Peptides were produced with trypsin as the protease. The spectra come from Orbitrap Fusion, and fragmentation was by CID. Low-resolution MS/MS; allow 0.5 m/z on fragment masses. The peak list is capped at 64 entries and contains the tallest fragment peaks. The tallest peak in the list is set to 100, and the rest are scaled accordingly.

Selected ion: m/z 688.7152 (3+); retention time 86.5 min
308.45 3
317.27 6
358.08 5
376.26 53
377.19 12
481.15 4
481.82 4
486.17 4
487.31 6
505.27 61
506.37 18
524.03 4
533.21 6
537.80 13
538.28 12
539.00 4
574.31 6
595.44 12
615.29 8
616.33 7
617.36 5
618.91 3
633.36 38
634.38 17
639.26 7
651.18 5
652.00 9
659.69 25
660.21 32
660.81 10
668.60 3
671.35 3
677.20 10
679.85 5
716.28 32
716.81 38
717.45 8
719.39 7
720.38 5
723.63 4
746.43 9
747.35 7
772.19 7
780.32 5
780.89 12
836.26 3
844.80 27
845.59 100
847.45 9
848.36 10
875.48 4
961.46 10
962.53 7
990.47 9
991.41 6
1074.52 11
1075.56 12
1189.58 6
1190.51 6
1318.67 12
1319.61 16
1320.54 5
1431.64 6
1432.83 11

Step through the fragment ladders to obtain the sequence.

Precursor record: m/z 688.7152 | charge 3+ | neutral mass 2063.124 Da.

y series, read from the C-terminus, starting from water plus a proton (19.018):
y1 376.26: +357.24 = K(+229.16)
y2 505.27: +129.01 = E
y3 633.36: +128.09 = Q
y4 746.43: +113.07 = L/I
y5 875.48: +129.05 = E
y6 990.47: +114.99 = D
Difference between MH+ and the last y ion: 1073.66 = residues not identified by this step

b series, N-terminal residue first, counted from a proton (1.007):
b? 533.21: +532.20 = a gap that could be F + R, or M(+15.99) + R, after taking off the terminal +229.16
b? 719.39: +186.18 = W
b? 847.45: +128.06 = Q
b? 961.46: +114.01 = N
b? 1074.52: +113.06 = L/I
b? 1189.58: +115.06 = D
b? 1318.67: +129.09 = E
b? 1431.64: +112.97 = L/I
Whole peptide (MH+, less water) minus the last b ion: 614.48 = residues not identified by this step

What the steps support is (532.20 Da)WQNLDELQEK[TMT6plex]; they leave the rest open. Each L may be isoleucine.

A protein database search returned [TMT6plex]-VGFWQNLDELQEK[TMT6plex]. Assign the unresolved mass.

532.20 = [TMT6plex]-VGF (calculated 532.321)
Total: 2063.109 Da calculated, 2063.124 Da from the precursor.

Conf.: 0.99
Peak identities: 317.27 = y3 2+, 376.26 = y1, 377.19 = y1 isotope, 481.15 = b6 2+, 505.27 = y2, 506.37 = y2 isotope, 533.21 = b3, 537.80 = b7 2+, 595.44 = b8 2+, 615.29 = y3-H2O, 633.36 = y3, 634.38 = y3 isotope, 660.21 = b9 2+, 716.81 = b10 2+, 719.39 = b4, 746.43 = y4, 780.89 = b11 2+, 844.80 = b12 2+, 847.45 = b5, 875.48 = y5, 961.46 = b6, 962.53 = b6 isotope, 990.47 = y6, 991.41 = y6 isotope, 1074.52 = b7, 1189.58 = b8, 1318.67 = b9, 1431.64 = b10